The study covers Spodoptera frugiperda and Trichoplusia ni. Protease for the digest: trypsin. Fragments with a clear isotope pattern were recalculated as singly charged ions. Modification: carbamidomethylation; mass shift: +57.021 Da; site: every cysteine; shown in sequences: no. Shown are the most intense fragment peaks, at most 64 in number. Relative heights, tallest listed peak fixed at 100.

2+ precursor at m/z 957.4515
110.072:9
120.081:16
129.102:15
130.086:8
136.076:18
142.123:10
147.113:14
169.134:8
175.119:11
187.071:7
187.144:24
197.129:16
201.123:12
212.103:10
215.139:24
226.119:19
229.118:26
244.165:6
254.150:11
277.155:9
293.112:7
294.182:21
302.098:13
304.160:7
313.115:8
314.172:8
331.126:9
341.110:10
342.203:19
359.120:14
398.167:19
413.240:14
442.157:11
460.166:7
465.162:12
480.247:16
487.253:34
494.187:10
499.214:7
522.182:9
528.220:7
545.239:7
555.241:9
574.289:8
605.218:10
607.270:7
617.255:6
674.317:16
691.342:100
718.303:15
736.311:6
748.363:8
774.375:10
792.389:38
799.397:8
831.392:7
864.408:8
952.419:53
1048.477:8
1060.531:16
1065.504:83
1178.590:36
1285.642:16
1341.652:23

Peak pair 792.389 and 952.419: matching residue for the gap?
Observed difference: 160.030. Matching residue: cysteine (C) with carbamidomethylation. Residue mass: 160.031.

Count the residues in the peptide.
The peptide is 17 residues long.

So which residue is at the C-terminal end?
It is lysine (K).

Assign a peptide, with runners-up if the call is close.
- LTGDGEYILCTPNGEFK, 99%

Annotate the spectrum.
y6 = 691.342, y9 = 1065.504, y8 = 952.419, y7 = 792.389, y10 = 1178.590, b2 = 215.139, a2 = 187.144, y11 = 1341.652, y2 = 294.182, internal PNGE = 398.167, Imm-Y = 136.076, y6-NH3 = 674.317, Imm-F = 120.081, b2-H2O = 197.129, y4 = 480.247, b7-H2O = 718.303, y1-H2O = 129.102, internal GDGE = 359.120, y1 = 147.113, internal DGE = 302.098, internal DGEY = 465.162, b3-H2O = 254.150, internal PN = 212.103, y7-H2O = 774.375, b6-H2O = 555.241, y2-NH3 = 277.155, internal TGDG = 331.126, y1-NH3 = 130.086, y9-NH3 = 1048.477, b8-H2O = 831.392, internal EY = 293.112, internal PNGEF = 545.239, internal GE = 187.071, a3 = 244.165, b7 = 736.311

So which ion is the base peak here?
Identity of m/z 691.342: y6 - the last 6 residues (PNGEFK), charge 1+.

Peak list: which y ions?
y1, y2, y4, y6, y7, y8, y9, y10 and y11.

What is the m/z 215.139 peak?
Identity of m/z 215.139: b2 - the first 2 residues (LT), charge 1+.

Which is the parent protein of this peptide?
Glycine--tRNA ligase (LOC118263057, A0A9R0CVK4, Spodoptera frugiperda), residues 529 to 545; number of other genes with the same peptide: 1.